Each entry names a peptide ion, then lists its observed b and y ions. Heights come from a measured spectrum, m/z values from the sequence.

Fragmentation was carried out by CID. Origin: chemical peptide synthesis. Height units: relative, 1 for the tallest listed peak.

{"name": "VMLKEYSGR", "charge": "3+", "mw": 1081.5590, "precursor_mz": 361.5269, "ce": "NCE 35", "mz": [231.116, 232.140, 319.172, 344.200, 370.190, 426.732, 482.236, 492.253, 611.278], "height": [0.08, 0.02, 0.02, 0.01, 0.03, 1.00, 0.01, 0.27, 0.03], "ion": ["b2", "y2", "y3", "b3", "y6^2+", "y7^2+", "y4", "y8^2+", "y5"]}

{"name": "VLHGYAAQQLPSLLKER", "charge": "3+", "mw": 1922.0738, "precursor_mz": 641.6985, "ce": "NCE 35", "mz": [304.162, 350.219, 407.240, 420.722, 421.758, 432.257, 478.300, 484.751, 541.293, 542.330, 545.341, 570.303, 589.819, 606.359, 633.336, 658.425, 677.396, 712.378, 745.457, 746.420, 758.928, 787.438, 840.436, 842.509, 855.968, 874.988, 955.594, 968.495, 1081.579, 1083.652], "height": [0.02, 0.15, 0.05, 0.08, 0.35, 0.07, 0.07, 0.22, 0.15, 0.07, 0.08, 0.05, 0.02, 0.03, 0.08, 0.03, 0.10, 0.07, 0.05, 0.03, 0.17, 0.92, 0.07, 1.00, 0.37, 0.08, 0.07, 0.17, 0.12, 0.05], "ion": ["y2", "b3", "b4", "b8^2+", "y7^2+", "y3", "y8^2+", "b9^2+", "b10^2+", "y9^2+", "y4", "b5", "b11^2+", "y10^2+", "b12^2+", "y5", "y12^2+", "b7", "y6", "b14^2+", "y13^2+", "y14^2+", "b8", "y7", "y15^2+", "b16^2+", "y8", "b9", "b10", "y9"]}

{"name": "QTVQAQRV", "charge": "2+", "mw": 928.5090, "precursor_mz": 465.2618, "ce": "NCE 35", "mz": [274.187, 329.182, 402.246, 406.722, 457.241, 473.283, 528.278, 601.342, 656.336], "height": [0.15, 0.09, 0.13, 0.43, 1.00, 0.17, 0.06, 0.20, 0.06], "ion": ["y2", "b3", "y3", "b7^2+", "b4", "y4", "b5", "y5", "b6"]}

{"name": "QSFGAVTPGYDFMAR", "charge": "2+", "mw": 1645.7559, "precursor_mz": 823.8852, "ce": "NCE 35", "mz": [363.166, 491.225, 524.265, 529.242, 578.776, 590.293, 639.292, 642.806, 691.341, 716.340, 759.856, 788.394, 802.355, 859.377, 956.429, 1008.479, 1057.477, 1123.505, 1156.546, 1227.583, 1284.604, 1401.614, 1431.673, 1472.651], "height": [0.03, 0.03, 0.05, 0.03, 0.02, 0.10, 0.07, 0.02, 0.15, 0.10, 0.02, 0.05, 0.15, 0.05, 1.00, 0.02, 0.75, 0.02, 0.21, 0.03, 0.07, 0.08, 0.03, 0.16], "ion": ["b3", "b5", "y4", "y9^2+", "y10^2+", "b6", "y5", "y12^2+", "b7", "y13^2+", "y14^2+", "b8", "y6", "y7", "y8", "b10", "y9", "b11", "y10", "y11", "y12", "b13", "y13", "b14"]}

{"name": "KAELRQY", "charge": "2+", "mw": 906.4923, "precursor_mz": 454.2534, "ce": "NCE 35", "mz": [182.081, 200.139, 299.687, 310.140, 329.182, 363.716, 390.206, 442.266, 466.241, 579.325, 598.367, 708.367, 726.426, 779.405], "height": [0.41, 0.05, 0.02, 0.03, 0.06, 0.13, 0.02, 0.04, 0.11, 0.31, 0.07, 0.56, 0.13, 1.00], "ion": ["y1", "b2", "b5^2+", "y2", "b3", "b6^2+", "y6^2+", "b4", "y3", "y4", "b5", "y5", "b6", "y6"]}

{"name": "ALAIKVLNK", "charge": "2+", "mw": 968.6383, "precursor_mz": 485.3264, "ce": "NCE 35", "mz": [147.113, 185.128, 256.166, 261.156, 301.205, 357.747, 369.250, 374.240, 393.266, 412.274, 449.808, 473.308, 497.345, 596.413, 601.403, 709.497, 714.487, 785.524, 823.540], "height": [0.03, 0.28, 0.33, 0.09, 0.02, 0.05, 0.08, 0.08, 1.00, 0.01, 0.25, 0.25, 0.01, 0.08, 0.46, 0.11, 0.30, 0.55, 0.08], "ion": ["y1", "b2", "b3", "y2", "y5^2+", "y6^2+", "b4", "y3", "y7^2+", "b8^2+", "y8^2+", "y4", "b5", "b6", "y5", "b7", "y6", "y7", "b8"]}

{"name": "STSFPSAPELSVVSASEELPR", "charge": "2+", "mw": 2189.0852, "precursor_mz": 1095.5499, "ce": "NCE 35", "mz": [385.256, 514.298, 607.272, 643.341, 678.309, 730.373, 756.899, 792.417, 801.410, 884.460, 888.442, 904.405, 957.994, 987.511, 1001.510, 1017.489, 1086.579, 1173.611, 1203.589, 1286.695, 1302.658, 1389.690, 1415.738, 1460.727, 1512.790, 1583.828, 1670.859, 1767.912, 1805.844, 1918.928], "height": [0.04, 0.03, 0.02, 0.07, 0.08, 0.14, 0.04, 0.02, 0.09, 1.00, 0.32, 0.02, 0.19, 0.23, 0.08, 0.03, 0.09, 0.18, 0.03, 0.07, 0.04, 0.01, 0.01, 0.02, 0.85, 0.05, 0.03, 0.14, 0.01, 0.03], "ion": ["y3", "y4", "b6", "y5", "b7", "y6", "y14^2+", "y15^2+", "y7", "y17^2+", "y8", "b9", "y18^2+", "y9", "y19^2+", "b10", "y10", "y11", "b12", "y12", "b13", "b14", "y13", "b15", "y14", "y15", "y16", "y17", "b18", "b19"]}

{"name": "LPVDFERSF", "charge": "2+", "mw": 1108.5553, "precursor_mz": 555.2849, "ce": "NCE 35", "mz": [211.144, 253.118, 310.213, 409.219, 425.239, 429.229, 450.217, 472.745, 498.743, 538.262, 685.330, 701.350, 800.357, 857.452, 899.426, 944.484, 996.479], "height": [0.06, 0.01, 0.04, 0.04, 0.07, 0.02, 0.03, 0.07, 1.00, 0.08, 0.16, 0.01, 0.31, 0.02, 0.24, 0.01, 0.06], "ion": ["b2", "y2", "b3", "y3", "b4", "b7^2+", "y7^2+", "b8^2+", "y8^2+", "y4", "y5", "b6", "y6", "b7", "y7", "b8", "y8"]}

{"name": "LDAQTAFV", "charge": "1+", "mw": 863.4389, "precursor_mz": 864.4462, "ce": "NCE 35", "mz": [300.155, 428.214, 437.239, 529.262, 565.298, 600.299, 636.335, 747.367], "height": [0.01, 0.05, 0.02, 0.05, 0.08, 0.66, 0.06, 1.00], "ion": ["b3", "b4", "y4", "b5", "y5", "b6", "y6", "b7"]}